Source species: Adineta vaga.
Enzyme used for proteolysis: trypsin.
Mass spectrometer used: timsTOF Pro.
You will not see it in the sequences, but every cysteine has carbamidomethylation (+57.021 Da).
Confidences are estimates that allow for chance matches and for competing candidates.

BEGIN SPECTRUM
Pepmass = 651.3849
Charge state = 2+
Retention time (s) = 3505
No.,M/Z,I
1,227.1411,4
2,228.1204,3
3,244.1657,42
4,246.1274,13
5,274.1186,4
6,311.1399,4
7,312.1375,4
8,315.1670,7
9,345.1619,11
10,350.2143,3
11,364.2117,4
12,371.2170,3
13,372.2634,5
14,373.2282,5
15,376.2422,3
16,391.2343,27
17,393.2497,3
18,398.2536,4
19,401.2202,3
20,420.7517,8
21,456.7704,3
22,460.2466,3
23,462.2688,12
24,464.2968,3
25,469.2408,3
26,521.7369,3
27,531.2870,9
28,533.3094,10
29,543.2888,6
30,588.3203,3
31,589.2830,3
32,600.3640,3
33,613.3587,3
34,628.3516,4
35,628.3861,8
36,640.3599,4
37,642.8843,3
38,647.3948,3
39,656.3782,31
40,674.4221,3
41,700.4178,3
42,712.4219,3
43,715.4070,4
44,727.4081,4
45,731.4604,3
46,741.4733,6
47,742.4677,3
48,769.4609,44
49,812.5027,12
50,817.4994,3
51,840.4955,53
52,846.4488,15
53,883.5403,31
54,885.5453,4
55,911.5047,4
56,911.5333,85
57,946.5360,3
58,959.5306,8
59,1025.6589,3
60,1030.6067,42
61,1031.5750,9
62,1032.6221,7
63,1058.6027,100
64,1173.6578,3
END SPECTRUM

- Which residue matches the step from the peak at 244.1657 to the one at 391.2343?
  The spacing comes out at 147.0686. That corresponds to phenylalanine (F), residue mass 147.0684.

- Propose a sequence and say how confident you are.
  SRIEGLLAAFPK (confidence 99%)

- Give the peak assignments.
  {"y2 +PK": 244.1657, "y3 +F": 391.2343, "y4 +A": 462.2688, "y5 +A": 533.3094, "b5": 543.2888, "b6 +L": 656.3782, "b7 +L": 769.4609, "b8 +A": 840.4955, "b8(2+)": 420.7517, "b9 +A": 911.5333, "b10 +F": 1058.6027, "y2-NH3": 227.1411, "b4-NH3": 469.2408, "a8": 812.5027, "a9": 883.5403, "a10": 1030.6067}

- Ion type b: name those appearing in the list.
  b5, b6, b7, b8, b9 and b10.

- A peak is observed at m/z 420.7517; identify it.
  You are looking at b8(2+) at m/z 420.7517, which corresponds to the first 8 residues (SRIEGLLA), charge 2+.

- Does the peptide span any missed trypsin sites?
  Yes: after R2 (1 in all).